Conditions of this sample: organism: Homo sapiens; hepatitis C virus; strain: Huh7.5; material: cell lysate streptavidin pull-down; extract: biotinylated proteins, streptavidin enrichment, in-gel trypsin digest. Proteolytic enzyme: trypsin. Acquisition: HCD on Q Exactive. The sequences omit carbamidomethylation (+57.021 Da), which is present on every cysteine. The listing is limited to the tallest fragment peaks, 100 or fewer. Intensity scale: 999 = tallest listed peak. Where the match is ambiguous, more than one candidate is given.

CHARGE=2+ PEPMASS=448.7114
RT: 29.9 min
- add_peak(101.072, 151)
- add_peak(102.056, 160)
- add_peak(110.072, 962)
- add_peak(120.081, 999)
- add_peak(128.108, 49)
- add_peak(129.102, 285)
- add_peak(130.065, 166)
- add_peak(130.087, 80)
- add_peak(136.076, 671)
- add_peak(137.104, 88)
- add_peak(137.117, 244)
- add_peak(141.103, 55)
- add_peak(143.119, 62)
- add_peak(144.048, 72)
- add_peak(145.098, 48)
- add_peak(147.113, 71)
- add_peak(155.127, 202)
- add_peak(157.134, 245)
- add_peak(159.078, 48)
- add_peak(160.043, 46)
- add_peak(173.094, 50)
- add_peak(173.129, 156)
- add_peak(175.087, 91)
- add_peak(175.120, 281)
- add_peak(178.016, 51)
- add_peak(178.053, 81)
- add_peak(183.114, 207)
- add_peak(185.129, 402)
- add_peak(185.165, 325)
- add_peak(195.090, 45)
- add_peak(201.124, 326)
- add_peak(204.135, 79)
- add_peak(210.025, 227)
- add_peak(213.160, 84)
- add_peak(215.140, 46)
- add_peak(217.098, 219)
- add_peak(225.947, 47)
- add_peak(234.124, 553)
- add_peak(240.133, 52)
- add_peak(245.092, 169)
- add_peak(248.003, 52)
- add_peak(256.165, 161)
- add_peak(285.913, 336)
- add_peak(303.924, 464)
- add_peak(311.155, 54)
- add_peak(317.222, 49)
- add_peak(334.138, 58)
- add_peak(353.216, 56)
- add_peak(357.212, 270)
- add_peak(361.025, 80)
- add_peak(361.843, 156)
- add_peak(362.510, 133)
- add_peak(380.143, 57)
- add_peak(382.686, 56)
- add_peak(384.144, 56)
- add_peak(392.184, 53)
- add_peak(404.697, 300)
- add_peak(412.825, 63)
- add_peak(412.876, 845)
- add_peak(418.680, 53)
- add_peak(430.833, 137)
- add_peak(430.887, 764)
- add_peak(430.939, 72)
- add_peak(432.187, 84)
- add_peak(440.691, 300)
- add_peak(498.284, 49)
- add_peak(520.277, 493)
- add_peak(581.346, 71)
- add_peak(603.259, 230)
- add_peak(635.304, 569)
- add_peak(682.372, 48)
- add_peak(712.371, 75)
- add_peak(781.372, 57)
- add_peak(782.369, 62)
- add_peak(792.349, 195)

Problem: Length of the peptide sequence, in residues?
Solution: The peptide has 7 residues.

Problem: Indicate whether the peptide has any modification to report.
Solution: Yes, the peptide bears a heavy SILAC label on R7.

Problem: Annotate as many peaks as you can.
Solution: 120.081 imm(F), 136.076 imm(Y), 185.129 y1, 234.124 a2, 245.092 b2-NH3, 256.165 y2, 357.212 y3, 382.686 y6-H2O 2+, 520.277 y4, 635.304 y5, 782.369 y6

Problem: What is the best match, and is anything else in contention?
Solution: NFDYTAR[Label:13C(6)15N(4)], probability 99%

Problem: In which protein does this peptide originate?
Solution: ATP-dependent RNA helicase DHX29 (DHX29, Q7Z478, Homo sapiens), residues 366 to 372.